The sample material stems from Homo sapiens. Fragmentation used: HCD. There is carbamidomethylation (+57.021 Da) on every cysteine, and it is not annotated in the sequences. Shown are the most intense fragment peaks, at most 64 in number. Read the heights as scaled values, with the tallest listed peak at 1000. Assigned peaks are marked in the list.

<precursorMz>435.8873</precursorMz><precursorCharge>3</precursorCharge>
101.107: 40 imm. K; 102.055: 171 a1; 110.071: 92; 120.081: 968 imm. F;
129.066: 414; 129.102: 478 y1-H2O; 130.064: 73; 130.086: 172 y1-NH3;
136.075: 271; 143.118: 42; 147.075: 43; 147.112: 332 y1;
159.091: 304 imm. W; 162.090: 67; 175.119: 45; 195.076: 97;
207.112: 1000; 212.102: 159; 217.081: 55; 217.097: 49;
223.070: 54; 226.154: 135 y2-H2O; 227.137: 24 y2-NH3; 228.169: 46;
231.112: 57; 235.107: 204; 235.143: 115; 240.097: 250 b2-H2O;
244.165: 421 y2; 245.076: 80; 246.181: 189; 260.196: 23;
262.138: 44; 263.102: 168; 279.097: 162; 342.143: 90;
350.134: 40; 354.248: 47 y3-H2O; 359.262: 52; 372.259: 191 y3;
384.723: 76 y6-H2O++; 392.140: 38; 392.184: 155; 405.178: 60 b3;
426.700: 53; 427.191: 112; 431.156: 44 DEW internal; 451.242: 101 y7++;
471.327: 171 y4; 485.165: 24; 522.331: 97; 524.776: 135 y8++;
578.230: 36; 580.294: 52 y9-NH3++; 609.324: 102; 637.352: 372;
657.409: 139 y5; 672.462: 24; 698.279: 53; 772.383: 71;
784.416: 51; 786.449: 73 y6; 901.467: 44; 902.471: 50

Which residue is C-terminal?
Lysine, written K.

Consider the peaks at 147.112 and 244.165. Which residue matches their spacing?
Peak-to-peak difference 97.053; matches proline (P), residue mass 97.053.

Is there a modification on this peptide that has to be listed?
No, nothing to report.

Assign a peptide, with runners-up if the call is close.
1) EQFDEWVKPK, 99%

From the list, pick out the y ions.
y1, y2, y3, y4, y5, y6, y7 and y8.

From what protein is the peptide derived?
Fumarate hydratase, mitochondrial (FH, P07954), residues 495 to 504.

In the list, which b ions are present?
b3.

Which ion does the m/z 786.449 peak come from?
The m/z 786.449 peak is y6, meaning the last 6 residues (EWVKPK), charge 1+.